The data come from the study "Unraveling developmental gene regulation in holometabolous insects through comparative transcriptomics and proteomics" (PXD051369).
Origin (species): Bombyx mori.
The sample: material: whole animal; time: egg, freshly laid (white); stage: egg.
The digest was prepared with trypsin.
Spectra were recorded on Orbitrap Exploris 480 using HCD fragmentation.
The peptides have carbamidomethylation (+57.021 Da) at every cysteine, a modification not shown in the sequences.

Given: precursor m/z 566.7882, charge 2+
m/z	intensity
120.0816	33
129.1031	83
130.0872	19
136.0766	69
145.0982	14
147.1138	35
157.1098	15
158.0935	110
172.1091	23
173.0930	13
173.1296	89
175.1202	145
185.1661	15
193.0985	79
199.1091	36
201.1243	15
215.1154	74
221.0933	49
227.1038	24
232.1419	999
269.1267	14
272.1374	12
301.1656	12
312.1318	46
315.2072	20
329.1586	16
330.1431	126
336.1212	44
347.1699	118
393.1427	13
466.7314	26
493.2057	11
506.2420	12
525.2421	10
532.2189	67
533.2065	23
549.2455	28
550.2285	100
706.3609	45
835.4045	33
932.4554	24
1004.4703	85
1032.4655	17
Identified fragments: 147.1138 = y(1), 506.2420 = y(4), 706.3609 = y(6), 835.4045 = y(7), 932.4554 = y(8), 466.7314 = y(8)²⁺, 201.1243 = b(2), 129.1031 = y(1)-H2O, 130.0872 = y(1)-NH3, 173.1296 = a(2)
Candidate: SIPESLNNMK (90%)
Modifications: none | Precursor error: +2.2 ppm | Matched intensity: 13% | Cleavages seen: 5 of 9 | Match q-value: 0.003